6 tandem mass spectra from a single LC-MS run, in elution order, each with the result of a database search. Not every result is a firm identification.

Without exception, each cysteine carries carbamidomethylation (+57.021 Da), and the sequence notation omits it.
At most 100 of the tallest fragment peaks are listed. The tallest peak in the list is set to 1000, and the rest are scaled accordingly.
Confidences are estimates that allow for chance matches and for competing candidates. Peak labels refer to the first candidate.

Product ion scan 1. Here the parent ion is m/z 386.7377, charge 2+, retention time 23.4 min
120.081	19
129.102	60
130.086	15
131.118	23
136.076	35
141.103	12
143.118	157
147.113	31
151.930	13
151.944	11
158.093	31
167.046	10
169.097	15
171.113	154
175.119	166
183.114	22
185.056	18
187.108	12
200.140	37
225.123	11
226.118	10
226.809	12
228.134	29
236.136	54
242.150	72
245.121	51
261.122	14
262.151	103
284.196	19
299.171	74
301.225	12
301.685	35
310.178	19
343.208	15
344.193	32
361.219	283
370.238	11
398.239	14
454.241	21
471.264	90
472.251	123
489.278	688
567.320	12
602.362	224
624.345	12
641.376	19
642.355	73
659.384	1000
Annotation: 175.12 = y1, 262.15 = y2, 361.22 = y3, 489.28 = y4, 602.36 = y5, 301.69 = y5++, 659.38 = y6, 171.11 = b2, 284.20 = b3, 158.09 = y1-NH3, 343.21 = y3-H2O, 344.19 = y3-NH3, 471.26 = y4-H2O, 472.25 = y4-NH3, 236.14 = y4-H2O++, 641.38 = y6-H2O, 642.36 = y6-NH3, 143.12 = a2, 169.10 = int VS-H2O, 187.11 = int VS, 200.14 = int QV-CO, 228.13 = int QV, 242.15 = int IQ, 299.17 = int GIQ, 398.24 = int GIQV
Peptide candidates:
  LGIQVSR [highly likely]
Bonds covered: 6 of 6; Residues whose order the peaks leave open: none

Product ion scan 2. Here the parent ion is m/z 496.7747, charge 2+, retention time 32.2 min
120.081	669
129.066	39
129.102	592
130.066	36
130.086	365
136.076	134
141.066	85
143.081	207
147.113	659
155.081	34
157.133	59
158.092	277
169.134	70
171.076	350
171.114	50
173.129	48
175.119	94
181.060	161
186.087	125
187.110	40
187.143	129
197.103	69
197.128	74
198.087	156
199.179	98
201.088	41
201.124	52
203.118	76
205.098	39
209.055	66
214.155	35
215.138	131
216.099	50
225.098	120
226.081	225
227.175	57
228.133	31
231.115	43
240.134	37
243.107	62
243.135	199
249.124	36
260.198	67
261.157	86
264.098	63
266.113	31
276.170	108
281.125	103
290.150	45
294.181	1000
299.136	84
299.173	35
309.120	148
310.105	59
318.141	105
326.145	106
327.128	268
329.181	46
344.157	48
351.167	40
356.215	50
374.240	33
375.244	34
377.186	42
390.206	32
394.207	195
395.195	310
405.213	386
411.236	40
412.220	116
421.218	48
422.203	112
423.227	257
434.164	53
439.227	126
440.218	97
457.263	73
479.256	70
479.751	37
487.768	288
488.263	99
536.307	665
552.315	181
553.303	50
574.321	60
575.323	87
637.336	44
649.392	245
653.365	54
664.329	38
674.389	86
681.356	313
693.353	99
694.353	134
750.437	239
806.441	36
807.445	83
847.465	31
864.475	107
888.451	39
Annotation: 147.11 = y1, 294.18 = y2, 423.23 = y3, 536.31 = y4, 649.39 = y5, 750.44 = y6, 864.48 = y7, 243.11 = b2, 344.16 = b3, 129.10 = y1-H2O, 130.09 = y1-NH3, 276.17 = y2-H2O, 405.21 = y3-H2O, 847.47 = y7-NH3, 225.10 = b2-H2O, 226.08 = b2-NH3, 326.15 = b3-H2O, 327.13 = b3-NH3, 439.23 = b4-H2O, 440.22 = b4-NH3, 552.32 = b5-H2O, 553.30 = b5-NH3, 681.36 = b6-H2O, 487.77 = prec-H2O++, 488.26 = prec-NH3++, 187.14 = int TL-CO, 197.13 = int TL-H2O, 198.09 = int NT-H2O, 199.18 = int LL-CO, 215.14 = int TL, 216.10 = int NT, 227.18 = int LL, 243.14 = int LE, 329.18 = int NTL, 356.22 = int LLE, 457.26 = int TLLE, 120.08 = immonium F
Peptide candidates:
  QNTLLEFK [almost certain]
Bonds covered: 7 of 7; Residues whose order the peaks leave open: none

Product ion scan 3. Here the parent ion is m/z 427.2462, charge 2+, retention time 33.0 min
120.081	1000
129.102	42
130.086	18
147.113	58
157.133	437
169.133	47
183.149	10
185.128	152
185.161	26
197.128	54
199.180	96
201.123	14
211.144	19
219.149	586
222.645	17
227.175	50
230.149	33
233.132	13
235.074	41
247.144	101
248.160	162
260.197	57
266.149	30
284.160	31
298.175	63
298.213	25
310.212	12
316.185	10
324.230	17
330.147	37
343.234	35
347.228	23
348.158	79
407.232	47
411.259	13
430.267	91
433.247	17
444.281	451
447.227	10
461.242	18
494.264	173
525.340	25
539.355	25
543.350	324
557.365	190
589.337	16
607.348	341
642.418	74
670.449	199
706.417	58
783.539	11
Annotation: 147.11 = y1, 260.20 = y2, 407.23 = y3, 494.26 = y4, 607.35 = y5, 706.42 = y6, 247.14 = b2, 129.10 = y1-H2O, 130.09 = y1-NH3, 343.23 = y3-CH4SO, 430.27 = y4-CH4SO, 543.35 = y5-CH4SO, 589.34 = y5-H2O, 642.42 = y6-CH4SO, 219.15 = a2, 201.12 = int IS, 235.07 = int SM[+15.9949], 330.15 = int ISM[+15.9949]-H2O, 348.16 = int ISM[+15.9949], 447.23 = int VISM[+15.9949], 461.24 = int ISM[+15.9949]I, 120.08 = immonium F
Peptide candidates:
  FVISM[+15.9949]IK [almost certain]
Bonds covered: 6 of 6; Residues whose order the peaks leave open: none

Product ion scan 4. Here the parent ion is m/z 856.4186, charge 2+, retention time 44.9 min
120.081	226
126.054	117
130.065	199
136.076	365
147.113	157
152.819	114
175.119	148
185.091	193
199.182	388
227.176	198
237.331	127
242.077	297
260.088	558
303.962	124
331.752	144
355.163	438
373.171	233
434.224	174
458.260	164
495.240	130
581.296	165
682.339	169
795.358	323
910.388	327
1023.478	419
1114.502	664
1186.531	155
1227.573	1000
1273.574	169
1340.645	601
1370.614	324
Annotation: 175.12 = y1, 795.36 = y7, 910.39 = y8, 1023.48 = y9, 1186.53 = y10, 1273.57 = y11, 1370.61 = y12, 227.18 = b2, 199.18 = a2, 120.08 = immonium F, 136.08 = immonium Y
Peptide candidates:
  ILDPSYLDGEADTFR [almost certain]
Bonds covered: 8 of 14; Residues whose order the peaks leave open: G9-F14

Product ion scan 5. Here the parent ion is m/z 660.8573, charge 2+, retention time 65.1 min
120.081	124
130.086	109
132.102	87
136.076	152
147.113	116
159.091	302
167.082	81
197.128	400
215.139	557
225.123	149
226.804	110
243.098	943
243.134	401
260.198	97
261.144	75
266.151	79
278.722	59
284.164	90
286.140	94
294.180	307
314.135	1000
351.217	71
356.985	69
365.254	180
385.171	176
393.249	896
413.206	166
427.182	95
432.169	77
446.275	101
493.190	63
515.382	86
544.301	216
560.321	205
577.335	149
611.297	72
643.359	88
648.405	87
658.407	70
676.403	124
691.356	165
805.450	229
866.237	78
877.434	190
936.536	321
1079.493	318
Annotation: -
Peptide candidates: unknown
Several fragments fit a peptide of similar m/z: ELSDWMNWLK (2+, m/z 661.32): 147.11 = y1, 243.13 = b2, 260.20 = y2, 446.28 = y3, 560.32 = y4, 691.36 = y5, 877.43 = y6, 1079.49 = y8

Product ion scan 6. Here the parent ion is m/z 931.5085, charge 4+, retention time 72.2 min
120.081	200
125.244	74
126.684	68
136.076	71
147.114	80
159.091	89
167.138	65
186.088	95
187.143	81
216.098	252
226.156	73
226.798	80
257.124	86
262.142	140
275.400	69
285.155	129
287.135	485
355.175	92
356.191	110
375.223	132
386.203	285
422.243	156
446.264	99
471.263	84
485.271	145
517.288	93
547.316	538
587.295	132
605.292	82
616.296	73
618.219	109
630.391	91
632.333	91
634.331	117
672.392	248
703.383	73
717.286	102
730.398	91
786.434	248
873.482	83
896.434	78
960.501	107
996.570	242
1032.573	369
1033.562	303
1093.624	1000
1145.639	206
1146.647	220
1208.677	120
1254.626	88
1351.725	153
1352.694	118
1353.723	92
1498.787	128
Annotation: 147.11 = y1, 672.39 = y6, 786.43 = y7, 996.57 = y9, 1093.62 = y10, 547.32 = y10++, 1351.73 = y13, 1498.79 = y14, 216.10 = b2, 287.14 = b3, 386.20 = b4, 485.27 = b5, 632.33 = b6, 703.38 = b7, 873.48 = b9, 186.09 = int NA, 257.12 = int ANA, 285.16 = int NAV, 356.19 = int ANAV, 120.08 = immonium F
Peptide candidates:
  TNAVVFAGLSSQNPGVITIANAVFGSNPPINPDVLTK [highly likely]
Bonds covered: 14 of 36; Residues whose order the peaks leave open: T1-N2, G8-L9, S10-V23, G25-N27, P29-I30, P32-T36

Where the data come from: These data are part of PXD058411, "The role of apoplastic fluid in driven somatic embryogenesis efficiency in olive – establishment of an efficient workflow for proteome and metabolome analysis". Taxon: Olea europaea subsp. europaea. Conditions of this sample: strain: cultivar Galega vulgar, embryogenic line; material: conditioned culture medium (secretome). Proteolytic enzyme: trypsin. Instrument: Orbitrap Exploris 240.